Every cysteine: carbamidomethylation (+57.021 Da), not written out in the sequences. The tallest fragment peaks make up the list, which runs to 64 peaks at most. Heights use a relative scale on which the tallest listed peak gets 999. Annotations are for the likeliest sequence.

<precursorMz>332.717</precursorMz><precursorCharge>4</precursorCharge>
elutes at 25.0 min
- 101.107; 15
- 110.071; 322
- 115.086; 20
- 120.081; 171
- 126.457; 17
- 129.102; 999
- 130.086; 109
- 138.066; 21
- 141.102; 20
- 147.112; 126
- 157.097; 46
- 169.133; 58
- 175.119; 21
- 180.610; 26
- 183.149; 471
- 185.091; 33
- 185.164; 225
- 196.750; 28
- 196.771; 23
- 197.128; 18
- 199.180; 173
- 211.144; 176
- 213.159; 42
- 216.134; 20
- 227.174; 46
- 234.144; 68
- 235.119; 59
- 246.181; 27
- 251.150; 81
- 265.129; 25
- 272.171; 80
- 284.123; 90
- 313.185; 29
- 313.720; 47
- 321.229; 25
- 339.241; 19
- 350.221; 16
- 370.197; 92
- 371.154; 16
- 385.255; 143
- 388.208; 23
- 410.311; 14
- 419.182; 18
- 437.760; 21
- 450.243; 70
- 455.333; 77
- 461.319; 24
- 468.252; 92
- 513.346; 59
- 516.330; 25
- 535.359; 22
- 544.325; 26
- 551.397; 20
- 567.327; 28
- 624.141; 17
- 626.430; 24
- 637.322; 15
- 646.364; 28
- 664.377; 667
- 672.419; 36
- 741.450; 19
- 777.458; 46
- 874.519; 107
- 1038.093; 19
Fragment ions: {"y1+": 147.112, "y2+": 234.144, "y4+": 468.252, "y5+": 567.327, "y6+": 664.377, "y7+": 777.458, "y8+": 874.519, "y8++": 437.760, "b2+": 227.174, "b5+": 551.397, "y1-H2O+": 129.102, "y1-NH3+": 130.086, "y2-H2O+": 216.134, "y3-H2O+": 313.185, "y3-H2O++": 157.097, "y4-H2O+": 450.243, "y6-H2O+": 646.364, "a2+": 199.180, "KPL internal": 339.241, "PLPVH internal": 544.325, "K immonium": 101.107, "H immonium": 110.071}
Peptide matches:
1. ILVKPLPVHPSK	99%
Modifications: none | Calculated mass: 1326.8387 Da | Intensity explained: 56% | Backbone bonds with an ion: 8 of 11 | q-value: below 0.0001 | Source protein: Uncharacterized protein (SMACR_06019, A0A8S8ZE24) | Protein positions: 219-230 | Precursor neutral mass: 1326.839 Da | Order not shown by the fragments: V3-K4, H9-P10
Further peaks fit a co-eluting peptide: SPADLKLPR (3+), giving y1+ 175.119, b2+ 185.091, y2+ 272.171, b4+ 371.154, y3+ 385.255, y4+ 513.346, y5+ 626.430

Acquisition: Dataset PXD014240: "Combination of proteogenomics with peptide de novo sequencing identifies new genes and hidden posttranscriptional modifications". Organism(s): Sordaria macrospora. Conditions of this sample: strain: R19027 (wild type); genotype: wild type; genome: PRJNA391581; material: mycelium; time: 7 days; medium: BMM liquid medium; method: trypsin digestion, pH 8. The digestion used trypsin.